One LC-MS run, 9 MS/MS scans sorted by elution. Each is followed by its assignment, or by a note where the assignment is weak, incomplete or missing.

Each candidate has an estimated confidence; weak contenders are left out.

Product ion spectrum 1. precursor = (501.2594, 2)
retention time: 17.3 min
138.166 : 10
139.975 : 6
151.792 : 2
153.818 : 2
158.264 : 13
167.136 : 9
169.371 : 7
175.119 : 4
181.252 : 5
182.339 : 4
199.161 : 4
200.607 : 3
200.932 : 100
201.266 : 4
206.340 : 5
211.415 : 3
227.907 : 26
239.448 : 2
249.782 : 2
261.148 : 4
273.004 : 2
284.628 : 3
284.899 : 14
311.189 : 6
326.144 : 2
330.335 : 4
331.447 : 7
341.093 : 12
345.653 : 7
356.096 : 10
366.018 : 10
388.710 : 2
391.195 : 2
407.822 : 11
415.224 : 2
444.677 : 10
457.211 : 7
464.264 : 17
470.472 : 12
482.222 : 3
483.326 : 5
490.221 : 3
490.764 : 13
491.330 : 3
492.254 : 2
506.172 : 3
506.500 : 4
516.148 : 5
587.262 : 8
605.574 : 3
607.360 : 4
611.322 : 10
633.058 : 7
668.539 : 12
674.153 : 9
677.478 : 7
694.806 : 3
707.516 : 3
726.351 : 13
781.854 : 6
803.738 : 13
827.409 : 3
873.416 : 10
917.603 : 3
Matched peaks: 175.119 [y1+], 611.322 [y5+], 726.351 [y6+], 873.416 [y7+], 391.195 [b3+], 827.409 [b7+], 492.254 [prec-H2O++]
Likeliest peptide: KFN[+0.9840]AEVHR
Confidence: 40%
Other contenders: something unlisted - 60%
Neutral mass: 1000.504 Da

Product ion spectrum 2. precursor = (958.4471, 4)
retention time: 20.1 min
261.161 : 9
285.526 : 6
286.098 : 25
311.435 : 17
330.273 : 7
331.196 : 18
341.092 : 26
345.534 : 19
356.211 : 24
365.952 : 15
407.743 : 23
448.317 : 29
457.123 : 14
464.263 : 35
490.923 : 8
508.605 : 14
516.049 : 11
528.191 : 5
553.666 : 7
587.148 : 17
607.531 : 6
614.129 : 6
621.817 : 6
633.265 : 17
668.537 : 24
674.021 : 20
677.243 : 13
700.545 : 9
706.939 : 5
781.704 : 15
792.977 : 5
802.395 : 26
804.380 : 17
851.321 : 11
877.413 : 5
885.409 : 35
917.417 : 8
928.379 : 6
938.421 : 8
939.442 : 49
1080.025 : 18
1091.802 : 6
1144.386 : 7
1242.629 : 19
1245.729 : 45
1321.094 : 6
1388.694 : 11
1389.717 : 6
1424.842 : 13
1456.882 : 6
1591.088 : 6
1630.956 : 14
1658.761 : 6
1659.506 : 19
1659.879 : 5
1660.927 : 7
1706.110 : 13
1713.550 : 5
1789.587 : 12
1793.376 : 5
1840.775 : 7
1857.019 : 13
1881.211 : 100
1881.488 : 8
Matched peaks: nothing assigned
Likeliest peptide: unidentified
Neutral mass: 3829.759 Da

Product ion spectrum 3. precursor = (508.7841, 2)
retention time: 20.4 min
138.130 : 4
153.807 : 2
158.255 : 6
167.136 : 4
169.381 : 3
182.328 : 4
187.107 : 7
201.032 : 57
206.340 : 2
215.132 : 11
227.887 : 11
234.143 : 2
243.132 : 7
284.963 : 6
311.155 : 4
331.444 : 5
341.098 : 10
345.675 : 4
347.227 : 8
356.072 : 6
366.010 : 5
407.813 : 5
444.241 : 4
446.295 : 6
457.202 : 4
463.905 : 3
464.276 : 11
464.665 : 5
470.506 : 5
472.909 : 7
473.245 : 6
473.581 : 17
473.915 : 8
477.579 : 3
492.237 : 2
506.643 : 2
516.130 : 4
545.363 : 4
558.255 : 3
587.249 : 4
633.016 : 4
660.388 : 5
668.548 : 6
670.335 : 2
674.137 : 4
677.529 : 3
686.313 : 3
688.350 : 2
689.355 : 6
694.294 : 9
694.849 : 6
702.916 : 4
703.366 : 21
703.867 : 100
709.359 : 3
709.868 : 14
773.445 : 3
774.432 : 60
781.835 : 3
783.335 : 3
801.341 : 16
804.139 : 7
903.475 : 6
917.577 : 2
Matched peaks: 234.143 [y2+], 347.227 [y3+], 446.295 [y4+], 545.363 [y5+], 660.388 [y6+], 774.432 [y7+], 903.475 [y8+], 243.132 [b2+], 670.335 [b6+]
Likeliest peptide: LENN[+0.9840]VVLSK
Confidence: 95%
Monoisotopic mass: 1015.5550 Da | Neutral mass: 1015.554 Da

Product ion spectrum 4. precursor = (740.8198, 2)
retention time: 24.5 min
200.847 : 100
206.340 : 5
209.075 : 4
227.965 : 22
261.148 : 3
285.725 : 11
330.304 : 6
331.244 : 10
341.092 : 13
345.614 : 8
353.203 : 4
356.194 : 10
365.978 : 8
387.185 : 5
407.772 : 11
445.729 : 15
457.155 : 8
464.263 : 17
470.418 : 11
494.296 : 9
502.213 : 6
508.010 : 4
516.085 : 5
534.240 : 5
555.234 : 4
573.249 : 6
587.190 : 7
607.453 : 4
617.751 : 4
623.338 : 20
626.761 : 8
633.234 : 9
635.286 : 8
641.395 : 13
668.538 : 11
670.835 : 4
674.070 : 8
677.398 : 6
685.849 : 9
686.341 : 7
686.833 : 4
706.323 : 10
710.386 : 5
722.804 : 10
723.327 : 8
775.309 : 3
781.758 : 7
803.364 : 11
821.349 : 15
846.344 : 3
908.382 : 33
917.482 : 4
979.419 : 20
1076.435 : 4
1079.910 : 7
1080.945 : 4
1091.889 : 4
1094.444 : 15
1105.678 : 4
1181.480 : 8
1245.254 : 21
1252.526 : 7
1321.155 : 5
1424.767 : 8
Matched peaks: 534.240 [y4+], 635.286 [y5+], 706.323 [y6+], 821.349 [y7+], 908.382 [y8+], 979.419 [y9+], 1094.444 [y10+], 1181.480 [y11+], 626.761 [y12++], 387.185 [b4+], 502.213 [b5+], 573.249 [b6+], 775.309 [b8+], 846.344 [b9+], 1076.435 [b11+], 617.751 [y12-H2O++], 555.234 [b6-H2O+]
Likeliest peptide: LDASDASDATEEEK
Confidence: 99%
Monoisotopic mass: 1479.6213 Da | Neutral mass: 1479.625 Da

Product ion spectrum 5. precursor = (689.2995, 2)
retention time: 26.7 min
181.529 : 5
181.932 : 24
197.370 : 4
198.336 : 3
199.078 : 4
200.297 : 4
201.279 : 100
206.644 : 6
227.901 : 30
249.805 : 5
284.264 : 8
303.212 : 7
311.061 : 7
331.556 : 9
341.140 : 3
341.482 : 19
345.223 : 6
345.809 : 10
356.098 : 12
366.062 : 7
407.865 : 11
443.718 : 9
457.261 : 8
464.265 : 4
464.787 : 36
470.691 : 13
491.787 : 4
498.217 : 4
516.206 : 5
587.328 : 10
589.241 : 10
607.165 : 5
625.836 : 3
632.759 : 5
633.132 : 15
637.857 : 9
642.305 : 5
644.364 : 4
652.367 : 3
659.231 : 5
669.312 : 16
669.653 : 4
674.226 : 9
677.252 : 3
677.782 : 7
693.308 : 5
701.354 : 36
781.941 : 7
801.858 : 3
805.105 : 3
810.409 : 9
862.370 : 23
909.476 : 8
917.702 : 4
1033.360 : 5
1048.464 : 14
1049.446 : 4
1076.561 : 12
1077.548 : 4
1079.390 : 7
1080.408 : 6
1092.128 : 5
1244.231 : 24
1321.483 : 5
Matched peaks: 345.223 [y3+], 701.354 [y7+], 862.370 [y8+], 589.241 [y11++], 632.759 [y12++], 516.206 [y10-NH3++], 498.217 [b5-H2O+], 659.231 [b6-H2O+]
Likeliest peptide: ISQ[+0.9840]GQ[+0.9840]C[+58.0055]PGSDGIR
Confidence: 70%
Other contenders: something unlisted - 30%
Neutral mass: 1376.584 Da

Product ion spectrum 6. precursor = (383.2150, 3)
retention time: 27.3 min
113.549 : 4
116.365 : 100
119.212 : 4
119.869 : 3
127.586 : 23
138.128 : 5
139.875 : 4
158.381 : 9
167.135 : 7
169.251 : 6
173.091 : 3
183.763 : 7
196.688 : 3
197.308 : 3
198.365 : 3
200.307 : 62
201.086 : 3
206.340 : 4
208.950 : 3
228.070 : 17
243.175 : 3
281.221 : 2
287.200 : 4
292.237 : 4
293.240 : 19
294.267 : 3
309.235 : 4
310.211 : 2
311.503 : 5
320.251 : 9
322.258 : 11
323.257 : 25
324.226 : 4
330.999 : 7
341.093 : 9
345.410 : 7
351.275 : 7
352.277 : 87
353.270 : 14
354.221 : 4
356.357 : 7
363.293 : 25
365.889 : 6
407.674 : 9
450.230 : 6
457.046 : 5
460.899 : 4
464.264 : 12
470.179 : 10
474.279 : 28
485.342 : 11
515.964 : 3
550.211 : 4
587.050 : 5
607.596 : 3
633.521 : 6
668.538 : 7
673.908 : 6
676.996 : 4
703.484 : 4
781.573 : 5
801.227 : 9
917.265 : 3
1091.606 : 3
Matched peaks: nothing assigned
Likeliest peptide: no peptide assigned
Neutral mass: 1146.623 Da

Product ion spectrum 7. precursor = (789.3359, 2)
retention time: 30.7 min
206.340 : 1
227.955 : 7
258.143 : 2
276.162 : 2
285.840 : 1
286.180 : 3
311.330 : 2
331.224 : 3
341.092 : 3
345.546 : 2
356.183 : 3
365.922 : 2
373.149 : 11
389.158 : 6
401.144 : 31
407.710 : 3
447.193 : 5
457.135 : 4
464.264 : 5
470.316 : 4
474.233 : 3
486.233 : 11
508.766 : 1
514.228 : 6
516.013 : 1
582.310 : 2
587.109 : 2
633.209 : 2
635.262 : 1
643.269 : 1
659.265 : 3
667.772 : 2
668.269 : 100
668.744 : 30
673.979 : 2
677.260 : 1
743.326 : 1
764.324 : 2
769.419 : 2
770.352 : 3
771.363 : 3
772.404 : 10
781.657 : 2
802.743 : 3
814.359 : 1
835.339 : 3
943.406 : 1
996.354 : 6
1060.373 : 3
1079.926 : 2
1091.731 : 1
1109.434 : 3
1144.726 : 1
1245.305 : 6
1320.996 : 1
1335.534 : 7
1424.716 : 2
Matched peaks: 276.162 [y2+], 635.262 [y5+], 835.339 [y7+], 996.354 [y8+], 1109.434 [y9+], 1335.534 [y11+], 668.269 [y11++], 582.310 [b5+], 743.326 [b6+], 814.359 [b7+], 943.406 [b8+], 659.265 [y11-H2O++]
Likeliest peptide: IQ[+0.9840]PQ[+0.9840]IC[+58.0055]AEEDDTR
Confidence: 80%
Other contenders: something unlisted - 20%
Neutral mass: 1576.657 Da

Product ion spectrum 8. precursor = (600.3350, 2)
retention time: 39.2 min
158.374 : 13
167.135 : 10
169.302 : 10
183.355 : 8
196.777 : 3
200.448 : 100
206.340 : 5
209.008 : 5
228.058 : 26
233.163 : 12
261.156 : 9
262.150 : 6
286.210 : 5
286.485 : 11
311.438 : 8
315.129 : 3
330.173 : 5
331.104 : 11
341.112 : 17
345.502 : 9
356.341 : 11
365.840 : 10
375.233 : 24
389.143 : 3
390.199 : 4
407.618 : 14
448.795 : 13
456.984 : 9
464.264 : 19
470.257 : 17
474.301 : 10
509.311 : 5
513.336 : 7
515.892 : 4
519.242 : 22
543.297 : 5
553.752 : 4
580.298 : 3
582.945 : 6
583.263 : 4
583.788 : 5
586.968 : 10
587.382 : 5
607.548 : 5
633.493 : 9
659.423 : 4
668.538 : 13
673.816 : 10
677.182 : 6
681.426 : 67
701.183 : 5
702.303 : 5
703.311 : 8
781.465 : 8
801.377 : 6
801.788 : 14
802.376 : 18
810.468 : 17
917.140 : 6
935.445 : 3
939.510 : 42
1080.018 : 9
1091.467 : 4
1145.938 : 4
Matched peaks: 513.336 [y5+], 681.426 [y7+], 810.468 [y8+], 939.510 [y9+], 470.257 [y9++], 261.156 [b2+], 390.199 [b3+], 519.242 [b4+], 233.163 [a2+]
Likeliest peptide: IFQ[+0.9840]EPAPGIVK
Confidence: 40%
Other contenders: something unlisted - 60%
Neutral mass: 1198.655 Da

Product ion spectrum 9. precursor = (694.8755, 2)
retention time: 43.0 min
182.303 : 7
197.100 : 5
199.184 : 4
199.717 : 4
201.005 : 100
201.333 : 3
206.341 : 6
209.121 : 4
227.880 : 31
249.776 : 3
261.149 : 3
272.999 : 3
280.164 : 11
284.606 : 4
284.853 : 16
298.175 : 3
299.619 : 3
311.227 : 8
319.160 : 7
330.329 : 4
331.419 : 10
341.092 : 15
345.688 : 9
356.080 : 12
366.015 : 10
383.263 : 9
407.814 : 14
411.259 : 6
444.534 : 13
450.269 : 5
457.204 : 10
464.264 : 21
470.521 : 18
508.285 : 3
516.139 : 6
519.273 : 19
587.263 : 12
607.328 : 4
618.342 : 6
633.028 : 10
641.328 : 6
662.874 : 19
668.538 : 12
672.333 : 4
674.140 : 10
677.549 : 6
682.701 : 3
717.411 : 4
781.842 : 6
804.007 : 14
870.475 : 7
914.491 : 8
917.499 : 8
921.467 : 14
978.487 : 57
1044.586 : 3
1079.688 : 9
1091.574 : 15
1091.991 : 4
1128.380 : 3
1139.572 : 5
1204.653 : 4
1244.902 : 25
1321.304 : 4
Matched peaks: 319.160 [y3+], 519.273 [y5+], 618.342 [y6+], 717.411 [y7+], 921.467 [y9+], 978.487 [y10+], 1091.574 [y11+], 1204.653 [y12+], 298.175 [b3+], 411.259 [b4+], 672.333 [b7+], 870.475 [b9+], 914.491 [y10-CH4SO+], 280.164 [b3-H2O+], 450.269 [b5-H2O+], 383.263 [a4+], 662.874 [prec-CH4SO++]
Likeliest peptide: PSLIGGM[+15.9949]VVSIGDK
Confidence: 99%
Monoisotopic mass: 1387.7381 Da | Taxon: Bombyx mori | Neutral mass: 1387.736 Da

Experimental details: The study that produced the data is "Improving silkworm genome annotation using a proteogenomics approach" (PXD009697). Biological source: Bombyx mori. Proteogenomic reannotation of the silkworm genome using about 9.8 million mass spectra pooled from earlier proteomics analyses of many silkworm tissues (silk glands, gonads, head, brain, endocrine glands, hemolymph, fat body, embryo) of domestic silkworm and posterior silk gland of wild silkworm. Spectra were searched to find new genes, splice variants and corrected gene models. Enzyme: trypsin. Instrument for these spectra: LTQ Orbitrap.